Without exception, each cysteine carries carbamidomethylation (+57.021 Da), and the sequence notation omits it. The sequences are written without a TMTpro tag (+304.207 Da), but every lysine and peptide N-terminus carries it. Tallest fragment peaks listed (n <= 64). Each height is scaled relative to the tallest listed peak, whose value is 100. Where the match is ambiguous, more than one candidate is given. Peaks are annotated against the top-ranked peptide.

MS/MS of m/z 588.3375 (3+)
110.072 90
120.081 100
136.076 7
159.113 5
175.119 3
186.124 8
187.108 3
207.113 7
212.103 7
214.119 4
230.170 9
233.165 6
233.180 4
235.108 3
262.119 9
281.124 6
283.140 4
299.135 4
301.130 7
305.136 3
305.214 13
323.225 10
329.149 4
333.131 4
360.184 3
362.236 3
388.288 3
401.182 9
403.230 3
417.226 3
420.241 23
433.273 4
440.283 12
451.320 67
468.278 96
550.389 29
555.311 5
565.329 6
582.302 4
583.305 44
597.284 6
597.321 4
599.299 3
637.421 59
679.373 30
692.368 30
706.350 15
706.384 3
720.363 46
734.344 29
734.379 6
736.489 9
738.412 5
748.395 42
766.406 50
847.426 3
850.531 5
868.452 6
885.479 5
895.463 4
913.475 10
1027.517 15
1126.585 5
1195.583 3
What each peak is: y1 +K 451.320, y2 +V 550.389, y3 +S 637.421, y4 +V 736.489, y5 +N 850.531, b1 +Y 468.278, b2 +P 565.329, b3 +N 679.373, b4 +S 766.406, b5 +F 913.475, b6 +N 1027.517, b7 +V 1126.585, b4-H2O 748.395, b5-H2O 895.463, a1 440.283, a4 738.412, a5 885.479, internal VS-CO 159.113, internal NV-CO 186.124, internal VS 187.108, internal SF-CO 207.113, internal PN 212.103, internal NV 214.119, internal SF 235.108, internal FN 262.119, internal PNS-H2O 281.124, internal PNS 299.135, imm F 120.081, imm Y 136.076, cleaved tag 305.214
Candidate: YPNSFNVSVK
Est. probability: 99%
Calculated mass: 1761.9911 Da
Matched intensity: 61%
Bond coverage: 9 of 9
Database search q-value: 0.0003
Stretches of unproven order: none

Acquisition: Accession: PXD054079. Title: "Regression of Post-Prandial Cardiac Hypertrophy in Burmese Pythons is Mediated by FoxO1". The specimen is from Python bivittatus. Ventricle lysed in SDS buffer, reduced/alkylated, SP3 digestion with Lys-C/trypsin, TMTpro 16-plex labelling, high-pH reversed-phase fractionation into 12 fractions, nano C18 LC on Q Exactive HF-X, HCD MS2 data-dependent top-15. Sample conditions: material: heart ventricle tissue; mixed: pooled feeding timepoints (TMT multiplex). Peptides were generated by digestion with trypsin. Run on Q Exactive HF-X. Fragment peaks have been charge-reduced to 1+ wherever their charge could be determined.